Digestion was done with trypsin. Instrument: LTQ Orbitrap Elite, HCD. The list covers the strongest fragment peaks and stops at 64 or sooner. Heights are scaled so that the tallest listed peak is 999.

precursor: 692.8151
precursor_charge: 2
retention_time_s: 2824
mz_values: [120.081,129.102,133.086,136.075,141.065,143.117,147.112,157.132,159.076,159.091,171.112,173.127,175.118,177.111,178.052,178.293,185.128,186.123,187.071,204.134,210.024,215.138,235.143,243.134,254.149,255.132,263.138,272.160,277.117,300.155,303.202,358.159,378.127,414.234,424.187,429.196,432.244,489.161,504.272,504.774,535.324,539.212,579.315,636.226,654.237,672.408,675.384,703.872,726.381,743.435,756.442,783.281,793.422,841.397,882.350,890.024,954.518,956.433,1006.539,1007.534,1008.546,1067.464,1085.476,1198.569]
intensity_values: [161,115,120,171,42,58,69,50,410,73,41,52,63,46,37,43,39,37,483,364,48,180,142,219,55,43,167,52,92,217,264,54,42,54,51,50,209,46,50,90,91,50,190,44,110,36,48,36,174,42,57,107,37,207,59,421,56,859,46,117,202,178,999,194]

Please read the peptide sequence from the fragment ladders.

The precursor at m/z 692.8151 with charge 2+ has a neutral mass of 1383.616 Da.

In the y series, reading runs from the C-terminus and begins at water plus a proton (19.018):
y1 147.112: +128.094 = K
y2 204.134: +57.022 = G
y3 303.202: +99.068 = V
y4 432.244: +129.042 = E
y5 579.315: +147.071 = F
y6 726.381: +147.066 = F
y8 956.433: +230.052 = perhaps D + D
y9 1085.476: +129.043 = E
y10 1198.569: +113.093 = L/I
Step from the final y ion to the whole peptide (MH+): 186.05 = a gap consistent with A + D, or E + G

We read the b series from the N-terminus, starting from a proton (1.007):
b ion 187.071: +186.064 = a gap consistent with W, or A + D, or E + G
b ion 300.155: +113.084 = L/I
b ion 429.196: +129.041 = E

That gives <186.064>LE<230.052>FFEVGK; these steps do not settle the rest. L stands for leucine or isoleucine, which have the same mass.

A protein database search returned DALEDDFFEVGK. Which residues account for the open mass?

DA accounts for the 186.064 gap (calc. 186.064).
DD accounts for the 230.052 gap (calc. 230.054).
The peptide's calculated mass is 1383.619 Da.

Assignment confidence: 99%
Fragment ions: imm F (120.081) | y1-H2O (129.102) | y1 (147.112) | AL-CO internal (157.132) | a2 (159.076) | AL internal (185.128) | y2-H2O (186.123) | b2 (187.071) | y2 (204.134) | LE-CO internal (215.138) | LE internal (243.134) | a3 (272.160) | FE internal (277.117) | b3 (300.155) | y3 (303.202) | LED internal (358.159) | DDF internal (378.127) | y4-H2O (414.234) | FFE internal (424.187) | b4 (429.196) | y4 (432.244) | DFFE internal (539.212) | y5 (579.315) | y6 (726.381) | y8 (956.433) | y9-H2O (1067.464) | y9 (1085.476) | y10 (1198.569)